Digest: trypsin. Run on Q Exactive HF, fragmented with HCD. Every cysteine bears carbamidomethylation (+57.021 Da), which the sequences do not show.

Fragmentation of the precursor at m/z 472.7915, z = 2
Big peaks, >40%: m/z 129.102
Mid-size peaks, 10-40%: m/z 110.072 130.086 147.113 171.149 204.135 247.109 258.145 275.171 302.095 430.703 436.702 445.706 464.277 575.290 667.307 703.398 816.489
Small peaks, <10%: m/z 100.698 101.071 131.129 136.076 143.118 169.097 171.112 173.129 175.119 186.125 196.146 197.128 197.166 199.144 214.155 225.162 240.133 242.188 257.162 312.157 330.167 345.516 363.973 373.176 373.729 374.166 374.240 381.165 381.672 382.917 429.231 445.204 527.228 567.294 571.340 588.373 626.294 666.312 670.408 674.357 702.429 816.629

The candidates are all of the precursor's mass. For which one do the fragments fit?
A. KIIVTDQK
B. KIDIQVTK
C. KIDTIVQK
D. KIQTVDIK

C, that is, KIDTIVQK.

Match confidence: 0.99
Matched peaks:
101.07,immonium Q
129.10,y1-H2O
130.09,y1-NH3
147.11,y1
225.16,b2-NH3
242.19,b2
257.16,y2-H2O
258.15,y2-NH3
275.17,y2
312.16,internal-IDT-H2O
330.17,internal-IDT
374.24,y3
464.28,precursor-NH3^2
571.34,b5
588.37,y5
670.41,b6
703.40,y6
816.49,y7